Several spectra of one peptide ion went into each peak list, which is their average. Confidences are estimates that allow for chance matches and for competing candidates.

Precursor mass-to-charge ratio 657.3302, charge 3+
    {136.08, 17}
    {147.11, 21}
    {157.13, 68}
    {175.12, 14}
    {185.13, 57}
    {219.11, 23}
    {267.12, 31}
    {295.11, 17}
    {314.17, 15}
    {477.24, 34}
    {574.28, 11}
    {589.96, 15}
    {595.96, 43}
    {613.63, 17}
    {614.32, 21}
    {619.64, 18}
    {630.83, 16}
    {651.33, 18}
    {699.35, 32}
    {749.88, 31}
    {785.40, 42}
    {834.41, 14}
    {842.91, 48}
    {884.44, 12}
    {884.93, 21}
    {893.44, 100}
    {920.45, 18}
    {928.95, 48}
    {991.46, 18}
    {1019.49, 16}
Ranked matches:
1) LATDATHLRPASMTNNEK (prob. 99%)
PTMs: none; Theoretical neutral mass: 1968.9687 Da
Peaks accounted for: 893.44 (y16++), 157.13 (a2+), 185.13 (b2+), 842.91 (y15++), 928.95 (y17++), 595.96 (y16+++), 785.40 (y14++), 699.35 (y12++), 749.88 (y13++), 884.93 (y16-NH3++), 147.11 (y1+), 651.33 (precursor-H2O+++), 991.46 (y9+), 619.64 (y17+++), 630.83 (y11++), 884.44 (y16-H2O++), 574.28 (y10++)

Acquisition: The sample was sourced from Escherichia coli. For these spectra the fragmentation method was HCD.